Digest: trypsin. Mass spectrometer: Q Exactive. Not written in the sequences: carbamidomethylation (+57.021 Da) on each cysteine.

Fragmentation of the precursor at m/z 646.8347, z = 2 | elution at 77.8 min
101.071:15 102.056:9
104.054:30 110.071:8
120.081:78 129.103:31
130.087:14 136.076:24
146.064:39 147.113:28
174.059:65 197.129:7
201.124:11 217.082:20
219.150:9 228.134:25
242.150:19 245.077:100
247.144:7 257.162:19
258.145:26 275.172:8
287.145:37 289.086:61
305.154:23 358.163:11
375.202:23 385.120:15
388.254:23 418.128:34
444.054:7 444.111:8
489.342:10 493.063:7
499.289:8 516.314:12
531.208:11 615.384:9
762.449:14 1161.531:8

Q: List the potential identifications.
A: (ac)-MDELFVQIQK
Match confidence: 0.99
Also possible: none

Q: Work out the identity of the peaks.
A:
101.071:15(immonium Q) 102.056:9(immonium E)
104.054:30(immonium M) 110.071:8(?)
120.081:78(immonium F) 129.103:31(y1-H2O)
130.087:14(y1-NH3) 136.076:24(?)
146.064:39(a1) 147.113:28(y1)
174.059:65(b1) 197.129:7(?)
201.124:11(?) 217.082:20(DE-CO internal)
219.150:9(FV-CO internal) 228.134:25(VQ internal)
242.150:19(QI internal) 245.077:100(DE internal)
247.144:7(FV internal) 257.162:19(y2-H2O)
258.145:26(y2-NH3) 275.172:8(y2)
287.145:37(?) 289.086:61(b2)
305.154:23(?) 358.163:11(DEL internal)
375.202:23(FVQ internal) 385.120:15(?)
388.254:23(y3) 418.128:34(b3)
444.054:7(?) 444.111:8(?)
489.342:10(?) 493.063:7(?)
499.289:8(y4-NH3) 516.314:12(y4)
531.208:11(b4) 615.384:9(y5)
762.449:14(y6) 1161.531:8(?)